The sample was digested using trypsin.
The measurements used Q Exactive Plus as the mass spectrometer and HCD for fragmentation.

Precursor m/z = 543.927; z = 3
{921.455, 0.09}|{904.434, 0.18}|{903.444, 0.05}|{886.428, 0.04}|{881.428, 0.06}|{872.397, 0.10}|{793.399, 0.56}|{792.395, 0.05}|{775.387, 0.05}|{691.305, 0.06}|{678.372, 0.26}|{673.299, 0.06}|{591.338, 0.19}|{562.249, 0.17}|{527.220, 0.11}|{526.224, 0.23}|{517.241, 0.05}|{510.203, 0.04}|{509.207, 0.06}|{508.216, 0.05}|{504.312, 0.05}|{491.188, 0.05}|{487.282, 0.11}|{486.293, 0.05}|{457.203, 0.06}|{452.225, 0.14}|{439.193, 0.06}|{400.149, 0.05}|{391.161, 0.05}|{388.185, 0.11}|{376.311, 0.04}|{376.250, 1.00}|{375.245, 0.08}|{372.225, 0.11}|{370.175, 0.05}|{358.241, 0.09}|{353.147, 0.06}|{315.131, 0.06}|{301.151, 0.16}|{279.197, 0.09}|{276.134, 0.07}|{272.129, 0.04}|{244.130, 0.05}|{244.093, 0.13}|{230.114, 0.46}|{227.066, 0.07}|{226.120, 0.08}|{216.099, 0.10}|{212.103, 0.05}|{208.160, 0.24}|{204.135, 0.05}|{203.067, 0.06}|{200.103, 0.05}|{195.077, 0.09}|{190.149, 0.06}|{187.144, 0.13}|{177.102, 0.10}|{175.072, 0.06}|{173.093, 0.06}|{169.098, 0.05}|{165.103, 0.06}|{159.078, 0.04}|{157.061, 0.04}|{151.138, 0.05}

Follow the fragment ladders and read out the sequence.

With m/z 543.927 and charge 3+, the precursor has a neutral mass of 1628.759 Da.

y ladder as read from the C-terminus, with water plus a proton (19.018) as the base:
y1 151.138: +132.120 = K(+4.03)
y2 208.160: +57.022 = G
y3 279.197: +71.037 = A
y4 376.250: +97.053 = P
y5 504.312: +128.062 = Q
y6 591.338: +87.026 = S
y7 678.372: +87.034 = S
y8 793.399: +115.027 = D
y9 921.455: +128.056 = Q
Step from the last y ion to MH+: 708.31 = residues not identified by this step

Series: b; read from: N-terminus; start: a proton (1.007):
b2 230.114: +229.107 = maybe Q + T; order not shown
b3 301.151: +71.037 = A
b4 388.185: +87.034 = S
b6 562.249: +174.064 = maybe A + C, or S + S; order not shown

Between the cleavages of b 562.249 and y 921.455, by the precursor mass: 147.07 = F

What the steps support is [229.107 Da]AS[174.064 Da]FQDSSQPAGK(+4); they leave the rest open.

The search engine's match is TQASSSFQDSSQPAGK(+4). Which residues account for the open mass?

229.107: TQ, 229.106 by calculation
174.064: SS, 174.064 by calculation
Whole peptide: calculated 1628.758 Da, measured 1628.759.

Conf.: 99%
Ions assigned: y1 (151.138) | int SS-H2O (157.061) | int AS (159.078) | int PA (169.098) | int SS (175.072) | y2-H2O (190.149) | int QA (200.103) | int DS (203.067) | y2 (208.160) | b2-H2O (212.103) | int SQ (216.099) | int QP (226.120) | b2 (230.114) | int QD (244.093) | int FQ (276.134) | y3 (279.197) | b3 (301.151) | y4-H2O (358.241) | b4-H2O (370.175) | y4 (376.250) | b4 (388.185) | int FQD (391.161) | y9-H2O²⁺ (452.225) | b5-H2O (457.203) | y5-NH3 (487.282) | y5 (504.312) | b6 (562.249) | y6 (591.338) | y7 (678.372) | b7-H2O (691.305) | y8-H2O (775.387) | y8 (793.399) | y9-H2O (903.444) | y9-NH3 (904.434) | y9 (921.455)